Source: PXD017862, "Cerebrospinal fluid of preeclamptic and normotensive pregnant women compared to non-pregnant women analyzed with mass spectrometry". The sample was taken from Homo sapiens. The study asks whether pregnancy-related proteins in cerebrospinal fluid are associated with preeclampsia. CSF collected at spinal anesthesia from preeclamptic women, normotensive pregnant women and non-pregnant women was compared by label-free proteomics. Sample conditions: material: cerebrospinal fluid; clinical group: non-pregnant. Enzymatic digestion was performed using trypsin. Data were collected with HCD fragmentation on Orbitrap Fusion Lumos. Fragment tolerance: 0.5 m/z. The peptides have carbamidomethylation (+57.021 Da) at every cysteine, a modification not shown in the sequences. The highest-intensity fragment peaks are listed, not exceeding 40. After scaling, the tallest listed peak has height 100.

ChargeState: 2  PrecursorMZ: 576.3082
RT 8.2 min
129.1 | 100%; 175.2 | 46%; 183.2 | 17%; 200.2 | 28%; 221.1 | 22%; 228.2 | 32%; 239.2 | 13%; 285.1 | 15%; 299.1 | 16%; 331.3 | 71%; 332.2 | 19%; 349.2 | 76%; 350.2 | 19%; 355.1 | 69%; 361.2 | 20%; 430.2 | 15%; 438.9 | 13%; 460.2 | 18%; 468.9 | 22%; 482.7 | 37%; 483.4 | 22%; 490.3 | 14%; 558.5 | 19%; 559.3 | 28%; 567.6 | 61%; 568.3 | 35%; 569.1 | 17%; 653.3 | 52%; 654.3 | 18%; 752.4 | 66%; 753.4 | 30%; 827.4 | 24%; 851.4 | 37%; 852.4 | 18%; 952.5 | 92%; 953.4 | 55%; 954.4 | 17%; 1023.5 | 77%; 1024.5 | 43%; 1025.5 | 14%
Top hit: KATVVYQ[+0.9840]GER
Est. probability: 0.98
Modified residues: deamidation on Q7; Chemical formula: C50H82N14O17; Calculated monoisotopic mass: 1150.5982 Da; Bonds covered: 8 of 9; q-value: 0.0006; Organism: Homo sapiens; Neutral mass: 1150.602 Da
Interpreted peaks:
175.2: y1
183.2: b2-NH3
200.2: b2
361.2: y3
490.3: y4
567.6: prec-H2O^2
653.3: y5
654.3: y5 13C
752.4: y6
753.4: y6 13C
851.4: y7
852.4: y7 13C
952.5: y8
953.4: y8 13C
1023.5: y9
1024.5: y9 13C